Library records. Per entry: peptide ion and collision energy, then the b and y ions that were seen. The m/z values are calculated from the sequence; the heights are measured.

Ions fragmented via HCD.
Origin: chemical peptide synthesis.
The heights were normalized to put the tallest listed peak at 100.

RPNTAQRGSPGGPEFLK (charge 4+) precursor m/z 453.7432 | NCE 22
[147.113, 7] "y1"
[204.136, 1] "y3(2+)"
[235.130, 2] "b4(2+)"
[254.161, 6] "b2"
[260.197, 3] "y2"
[270.648, 5] "b5(2+)"
[317.184, 61] "y5(2+)"
[323.506, 3] "b9(3+)"
[334.677, 1] "b6(2+)"
[345.695, 21] "y6(2+)"
[355.856, 2] "b10(3+)"
[368.204, 2] "b3"
[374.864, 7] "b11(3+)"
[382.208, 1] "y11(3+)"
[393.871, 3] "b12(3+)"
[407.265, 8] "y3"
[412.728, 1] "b7(2+)"
[422.732, 11] "y8(2+)"
[426.222, 2] "b13(3+)"
[441.239, 2] "b8(2+)"
[448.574, 1] "y13(3+)"
[469.252, 11] "b4"
[482.256, 1] "y14(3+)"
[484.755, 64] "b9(2+)"
[520.271, 1] "y15(3+)"
[533.281, 1] "b10(2+)"
[536.308, 13] "y4"
[540.289, 1] "b5"
[561.792, 62] "b11(2+)"
[572.809, 1] "y11(2+)"
[590.302, 100] "b12(2+)"
[633.361, 26] "y5"
[636.838, 22] "y12(2+)"
[672.357, 6] "y13(2+)"
[690.382, 10] "y6"
[703.350, 7] "b14(2+)"
[722.881, 1] "y14(2+)"
[747.404, 11] "y7"
[776.884, 5] "b15(2+)"
[844.456, 1] "y8"

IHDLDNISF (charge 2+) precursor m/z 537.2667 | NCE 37
[166.086, 100] "y1"
[251.150, 39] "b2"
[253.118, 57] "y2"
[354.669, 2] "b6(2+)"
[366.177, 41] "b3"
[479.261, 14] "b4"
[594.288, 29] "b5"
[708.331, 93] "b6"
[821.415, 12] "b7"
[908.447, 2] "b8"

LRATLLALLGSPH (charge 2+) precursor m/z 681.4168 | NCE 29
[156.077, 23] "y1"
[253.130, 100] "y2"
[270.192, 2] "b2"
[312.179, 1] "y6(2+)"
[340.162, 8] "y3"
[341.230, 1] "b3"
[370.245, 2] "b7(2+)"
[397.183, 18] "y4"
[426.787, 6] "b8(2+)"
[442.277, 1] "b4"
[483.329, 4] "b9(2+)"
[510.267, 11] "y5"
[511.840, 3] "b10(2+)"
[555.356, 3] "b11(2+)"
[555.361, 3] "b5"
[603.882, 1] "b12(2+)"
[623.351, 5] "y6"
[624.875, 1] "y12(2+)"
[668.445, 6] "b6"
[694.388, 5] "y7"
[739.482, 11] "b7"
[807.472, 2] "y8"
[852.567, 17] "b8"
[920.556, 1] "y9"
[965.651, 15] "b9"
[1021.604, 1] "y10"
[1022.672, 9] "b10"
[1109.704, 57] "b11"
[1206.757, 2] "b12"

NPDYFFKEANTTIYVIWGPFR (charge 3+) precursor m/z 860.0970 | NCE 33
[175.119, 17] "y1"
[212.103, 16] "b2"
[327.130, 10] "b3"
[476.262, 67] "y4"
[662.341, 85] "y5"
[664.301, 12] "b11(2+)"
[775.425, 77] "y6"
[874.493, 47] "y7"
[1037.557, 100] "y8"
[1150.641, 30] "y9"